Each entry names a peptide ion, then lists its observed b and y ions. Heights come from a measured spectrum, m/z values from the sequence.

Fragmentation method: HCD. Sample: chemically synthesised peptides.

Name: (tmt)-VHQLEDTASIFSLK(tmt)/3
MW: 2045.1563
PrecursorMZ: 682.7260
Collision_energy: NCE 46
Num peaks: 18
233.652 10 b2++
297.682 100 b3++
329.239 39 b1
354.224 23 b4++
376.276 53 y1
418.745 24 b5++
466.298 89 b2
476.258 34 b6++
489.360 26 y2
526.782 5 b7++
576.392 39 y3
594.356 49 b3
707.440 13 b4
723.460 27 y4
836.483 7 b5
923.576 2 y6
951.510 9 b6
1052.557 2 b7

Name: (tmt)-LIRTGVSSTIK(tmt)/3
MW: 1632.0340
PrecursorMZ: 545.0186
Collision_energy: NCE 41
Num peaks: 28
245.184 2 y2++
306.723 14 b3++
343.254 36 b1
357.247 2 b4++
376.276 100 y1
385.758 7 b5++
435.292 3 b6++
456.338 22 b2
478.808 7 b7++
489.360 52 y2
522.324 10 b8++
572.848 22 b9++
589.359 3 y9++
590.407 32 y3
612.439 2 b3
629.390 8 b10++
645.901 10 y10++
677.440 33 y4
764.472 47 y5
770.509 3 b5
863.540 5 y6
869.577 2 b6
920.561 10 y7
956.609 3 b7
1021.609 12 y8
1043.641 3 b8
1144.689 11 b9
1257.773 6 b10

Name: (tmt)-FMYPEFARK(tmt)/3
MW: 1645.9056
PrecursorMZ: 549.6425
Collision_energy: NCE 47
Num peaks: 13
375.745 19 y4++
376.276 77 y1
377.239 94 b1
488.793 13 y6++
508.279 100 b2
570.324 3 y7++
635.844 6 y8++
671.342 70 b3
750.482 6 y4
897.438 18 b5
976.578 23 y6
1115.543 4 b7
1139.641 4 y7

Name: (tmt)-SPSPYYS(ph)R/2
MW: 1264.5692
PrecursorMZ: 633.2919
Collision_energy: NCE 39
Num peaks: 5
175.119 39 y1
317.202 100 b1
501.287 78 b3
761.403 56 b5
924.466 8 b6

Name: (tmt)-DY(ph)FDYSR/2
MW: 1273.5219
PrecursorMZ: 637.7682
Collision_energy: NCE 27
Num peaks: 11
175.119 20 y1
262.151 9 y2
345.197 8 b1
425.214 100 y3
540.241 2 y4
588.227 2 b2
735.295 4 b3
850.322 77 b4
930.339 5 y6
1013.385 11 b5
1100.417 5 b6

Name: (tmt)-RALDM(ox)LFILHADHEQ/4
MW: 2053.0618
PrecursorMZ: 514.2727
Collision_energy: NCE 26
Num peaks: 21
147.076 39 y1
276.119 6 y2
343.213 28 b4++
368.654 36 y6++
416.731 5 b5++
425.196 9 y7++
473.273 15 b6++
485.950 27 b10+++
509.629 4 b11+++
528.205 12 y4
546.807 36 b7++
547.971 14 b12+++
593.657 70 b13+++
599.242 40 y5
603.349 70 b8++
636.672 100 b14+++
659.891 65 b9++
685.332 7 y11++
736.301 27 y6
821.453 11 b12++
849.385 7 y7

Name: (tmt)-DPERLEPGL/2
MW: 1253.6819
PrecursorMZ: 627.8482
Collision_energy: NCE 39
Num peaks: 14
132.102 2 y1
189.123 8 y2
286.176 41 y3
342.706 1 y6++
345.197 100 b1
364.200 29 b4++
420.742 7 b5++
442.250 7 b2
485.264 47 b6++
533.790 2 b7++
562.301 4 b8++
684.404 7 y6
910.499 95 y8
969.520 3 b6

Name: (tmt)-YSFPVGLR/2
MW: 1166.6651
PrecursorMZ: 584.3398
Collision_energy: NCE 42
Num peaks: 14
175.119 79 y1
271.176 11 y5++
288.203 5 y2
345.224 8 y3
393.234 28 b1
444.293 2 y4
480.266 51 b2
541.346 24 y5
627.334 100 b3
688.414 10 y6
724.387 9 b4
775.446 24 y7
823.455 14 b5
880.477 24 b6

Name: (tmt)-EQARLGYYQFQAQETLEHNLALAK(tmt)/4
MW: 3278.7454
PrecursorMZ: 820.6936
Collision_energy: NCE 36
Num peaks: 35
357.708 4 b4++
359.213 7 b1
376.276 60 y1
447.313 71 y2
498.314 21 y7++
524.293 8 b7++
558.308 3 b3
560.397 75 y3
562.835 4 y8++
605.825 7 b8++
631.434 100 y4
669.854 37 b9++
714.410 3 b4
743.388 19 b10++
744.518 51 y5
799.420 33 y18+++
807.417 48 b11++
808.071 25 b18+++
833.970 5 y13++
842.936 31 b12++
846.085 55 b19+++
858.561 49 y6
883.780 21 b20+++
906.965 40 b13++
907.459 41 b21+++
971.486 51 b14++
995.620 17 y7
1022.010 58 b15++
1078.552 27 b16++
1124.662 7 y8
1143.074 83 b17++
1210.642 5 b8
1211.603 5 b18++
1338.700 5 b9
1485.769 6 b10

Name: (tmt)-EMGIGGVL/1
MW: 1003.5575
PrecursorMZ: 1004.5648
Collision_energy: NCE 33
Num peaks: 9
231.170 1 y2
359.213 69 b1
490.253 52 b2
547.275 100 b3
646.359 5 y7
660.359 73 b4
717.380 41 b5
774.402 70 b6
873.470 49 b7

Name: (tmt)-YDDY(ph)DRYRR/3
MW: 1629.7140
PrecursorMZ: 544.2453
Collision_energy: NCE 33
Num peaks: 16
175.119 96 y1
247.645 5 y3++
325.696 100 y4++
331.220 2 y2
393.234 4 b1
494.283 7 y3
504.724 82 y6++
508.260 35 b2
562.238 37 y7++
569.226 14 b6++
619.751 2 y8++
623.287 50 b3
650.758 3 b7++
728.808 42 b8++
866.317 1 b4
981.344 18 b5

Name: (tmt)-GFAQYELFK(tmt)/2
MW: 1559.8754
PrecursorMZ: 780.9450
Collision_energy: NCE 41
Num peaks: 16
287.192 60 b1
376.276 65 y1
434.260 74 b2
505.297 62 b3
523.344 53 y2
633.356 100 b4
636.428 38 y3
765.471 21 y4
796.419 42 b5
925.462 86 b6
928.534 19 y5
1038.546 25 b7
1056.593 6 y6
1127.630 6 y7
1185.614 6 b8
1274.698 2 y8